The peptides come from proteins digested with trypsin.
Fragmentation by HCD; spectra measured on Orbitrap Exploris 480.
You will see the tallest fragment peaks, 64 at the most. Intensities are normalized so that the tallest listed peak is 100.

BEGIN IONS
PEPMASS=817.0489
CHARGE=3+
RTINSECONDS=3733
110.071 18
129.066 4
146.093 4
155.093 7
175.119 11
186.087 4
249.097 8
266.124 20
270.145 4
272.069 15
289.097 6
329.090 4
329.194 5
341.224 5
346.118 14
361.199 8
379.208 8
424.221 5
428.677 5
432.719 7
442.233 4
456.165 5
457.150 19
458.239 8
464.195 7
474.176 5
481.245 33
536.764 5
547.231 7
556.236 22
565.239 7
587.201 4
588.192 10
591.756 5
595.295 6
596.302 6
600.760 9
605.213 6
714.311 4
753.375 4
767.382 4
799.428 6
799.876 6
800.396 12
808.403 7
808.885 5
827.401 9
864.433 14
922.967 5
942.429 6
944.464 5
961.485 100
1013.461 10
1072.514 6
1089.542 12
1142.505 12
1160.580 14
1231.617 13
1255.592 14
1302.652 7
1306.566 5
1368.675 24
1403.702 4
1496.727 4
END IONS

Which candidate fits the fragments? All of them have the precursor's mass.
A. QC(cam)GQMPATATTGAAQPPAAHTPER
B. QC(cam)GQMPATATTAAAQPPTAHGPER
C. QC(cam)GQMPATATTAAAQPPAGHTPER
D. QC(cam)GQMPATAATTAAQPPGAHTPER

B, i.e. QC(cam)GQMPATATTAAAQPPTAHGPER. The matched b and y ions number 8 for A, 18 for B, 16 for C and 14 for D.

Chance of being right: 99%
Interpreted peaks: y1 +R 175.119; y4 +GPE 458.239; y5 +H 595.295; y7 +TA 767.382; y8 +P 864.433; y8^2 432.719; y9 +P 961.485; y9^2 481.245; y10 +Q 1089.542; y11 +A 1160.580; y12 +A 1231.617; y13 +A 1302.652; y14 +T 1403.702; y19^2 922.967; b2 +QC(cam) 289.097; b3 +G 346.118; b4 +Q 474.176; b5 +M 605.213; y9-NH3 944.464; y10-NH3 1072.514; y10-NH3^2 536.764; b2-NH3 272.069; b3-NH3 329.090; b4-H2O 456.165; b4-NH3 457.150; b5-H2O 587.201; b5-NH3 588.192; int GQ 186.087; int PAT 270.145; int QPPT 424.221; imm. H 110.071
Probable second peptide in the scan: HQLLEADISAHEDR [z=2] - b2 266.124; b3 379.208; y6 714.311; y7 827.401; y8 942.429; y9 1013.461; y10 1142.505; y11 1255.592; y12 1368.675; y13 1496.727